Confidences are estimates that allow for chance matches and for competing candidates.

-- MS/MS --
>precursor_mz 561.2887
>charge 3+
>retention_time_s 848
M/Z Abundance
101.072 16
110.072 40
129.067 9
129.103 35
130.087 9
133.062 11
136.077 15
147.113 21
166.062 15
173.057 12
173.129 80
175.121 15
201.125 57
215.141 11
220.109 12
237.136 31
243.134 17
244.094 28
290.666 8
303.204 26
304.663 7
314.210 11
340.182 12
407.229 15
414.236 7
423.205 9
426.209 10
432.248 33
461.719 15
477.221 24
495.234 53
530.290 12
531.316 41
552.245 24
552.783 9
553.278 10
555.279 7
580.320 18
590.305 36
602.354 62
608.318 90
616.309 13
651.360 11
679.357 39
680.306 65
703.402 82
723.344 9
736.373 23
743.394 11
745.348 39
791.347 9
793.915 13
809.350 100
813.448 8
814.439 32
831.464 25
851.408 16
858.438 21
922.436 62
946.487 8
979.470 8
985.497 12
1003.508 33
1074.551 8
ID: VHGGGSLAGDQTAVEGVK [very strong]
Mods: none
Molecular formula: C70H116N22O26
Calculated mass: 1680.8431 Da
Bonds covered: 12 of 17
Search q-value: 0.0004
Source protein: DctP family TRAP transporter solute-binding subunit (GFC01_00345, A0A6N7IM54)
Location: 96-113
Neutral mass: 1680.844 Da
Specificity: one end was not made by the enzyme
Assigned peaks:
mz,ion
147.113,y1
303.204,y3
432.248,y4
531.316,y5
602.354,y6
703.402,y7
831.464,y8
946.487,y9
1003.508,y10
1074.551,y11
237.136,b2
495.234,b6
608.318,b7
304.663,b7++
679.357,b8
340.182,b8++
736.373,b9
851.408,b10
426.209,b10++
979.470,b11
129.103,y1-H2O
130.087,y1-NH3
414.236,y4-H2O
813.448,y8-H2O
814.439,y8-NH3
407.229,y8-H2O++
985.497,y10-H2O
477.221,b6-H2O
590.305,b7-H2O
580.320,a7
651.360,a8
129.067,int. AG
173.057,int. GD
173.129,int. SL-CO
201.125,int. SL
244.094,int. DQ
101.072,imm. Q
110.072,imm. H

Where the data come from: The biological material was derived from Desulfofundulus sp. TPOSR. Proteolytic enzyme: trypsin. Fragmentation was carried out by HCD, with Orbitrap Exploris 480 as the instrument.